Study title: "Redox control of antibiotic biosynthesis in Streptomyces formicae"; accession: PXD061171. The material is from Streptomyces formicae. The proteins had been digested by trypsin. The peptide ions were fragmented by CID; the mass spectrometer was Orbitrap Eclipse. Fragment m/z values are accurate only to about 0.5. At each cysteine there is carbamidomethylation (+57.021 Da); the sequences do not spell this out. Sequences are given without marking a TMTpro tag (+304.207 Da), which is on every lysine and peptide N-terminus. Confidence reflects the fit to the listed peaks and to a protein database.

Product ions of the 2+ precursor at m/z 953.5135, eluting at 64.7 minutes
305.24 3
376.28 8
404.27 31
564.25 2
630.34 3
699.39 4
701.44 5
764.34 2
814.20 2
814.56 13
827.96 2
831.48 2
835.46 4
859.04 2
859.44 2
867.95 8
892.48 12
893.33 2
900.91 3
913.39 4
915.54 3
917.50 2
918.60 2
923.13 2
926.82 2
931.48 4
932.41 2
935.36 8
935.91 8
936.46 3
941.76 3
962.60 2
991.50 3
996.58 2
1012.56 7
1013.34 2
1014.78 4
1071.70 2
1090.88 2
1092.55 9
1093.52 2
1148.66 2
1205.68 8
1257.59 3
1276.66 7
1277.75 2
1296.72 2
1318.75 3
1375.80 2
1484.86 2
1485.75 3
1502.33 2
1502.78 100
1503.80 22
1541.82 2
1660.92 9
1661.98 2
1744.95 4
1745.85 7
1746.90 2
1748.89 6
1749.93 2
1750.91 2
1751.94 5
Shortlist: {"VPEAITVGATSNTDAR": "almost certain, 99%"}
PTMs: only the fixed ones
Chemical formula: C74[13C]7H137N21[15N]2O29
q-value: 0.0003
Source protein: Alkaline serine exoprotease A (KY5_1576, A0A291Q560)
Residues: 299-314
Residues whose order the peaks leave open: P2-E3, T10-D14, A15-R16
What each peak is:
- 764.34: y7+
- 835.46: y8+
- 892.48: y9+
- 991.50: y10+
- 1092.55: y11+
- 1205.68: y12+
- 1276.66: y13+
- 1502.78: y15+
- 404.27: b1+
- 630.34: b3+
- 701.44: b4+
- 814.56: b5+
- 915.54: b6+
- 1014.78: b7+
- 1071.70: b8+
- 1660.92: b14+
- 1484.86: y15-H2O+
- 1485.75: y15-NH3+
- 996.58: b7-H2O+
- 376.28: a1+
- 893.33: y9+ isotope
- 1093.52: y11+ isotope
- 1277.75: y13+ isotope
- 1503.80: y15+ isotope
- 1661.98: b14+ isotope